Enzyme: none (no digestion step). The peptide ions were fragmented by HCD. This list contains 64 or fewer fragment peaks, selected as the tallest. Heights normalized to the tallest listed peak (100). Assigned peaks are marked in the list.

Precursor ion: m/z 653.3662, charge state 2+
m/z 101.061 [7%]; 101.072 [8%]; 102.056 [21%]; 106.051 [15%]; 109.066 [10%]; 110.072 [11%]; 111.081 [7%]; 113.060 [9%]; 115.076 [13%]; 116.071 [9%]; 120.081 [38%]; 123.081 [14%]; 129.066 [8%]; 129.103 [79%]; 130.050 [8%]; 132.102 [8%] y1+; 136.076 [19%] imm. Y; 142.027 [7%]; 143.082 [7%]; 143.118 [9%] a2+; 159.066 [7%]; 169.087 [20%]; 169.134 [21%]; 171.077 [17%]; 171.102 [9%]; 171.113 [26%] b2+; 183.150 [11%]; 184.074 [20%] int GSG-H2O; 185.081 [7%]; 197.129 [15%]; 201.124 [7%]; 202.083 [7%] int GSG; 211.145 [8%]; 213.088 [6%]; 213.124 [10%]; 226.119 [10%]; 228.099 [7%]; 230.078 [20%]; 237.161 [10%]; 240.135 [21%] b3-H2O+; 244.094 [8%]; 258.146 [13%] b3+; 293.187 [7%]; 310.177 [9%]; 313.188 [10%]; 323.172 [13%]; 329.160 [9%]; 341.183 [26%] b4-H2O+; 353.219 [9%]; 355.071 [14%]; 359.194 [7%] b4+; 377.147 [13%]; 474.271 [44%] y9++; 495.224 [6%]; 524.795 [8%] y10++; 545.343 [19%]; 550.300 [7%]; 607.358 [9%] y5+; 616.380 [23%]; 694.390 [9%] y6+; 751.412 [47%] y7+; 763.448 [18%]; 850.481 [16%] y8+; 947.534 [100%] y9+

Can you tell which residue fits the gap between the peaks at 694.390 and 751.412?
Gap 57.022: glycine (G), residue mass 57.021.

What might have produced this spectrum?
1. LGSTPVGSGVYRL, 0.99

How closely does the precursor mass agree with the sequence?
The calculated m/z equals 653.3617; accordingly, the error equals +6.9 ppm.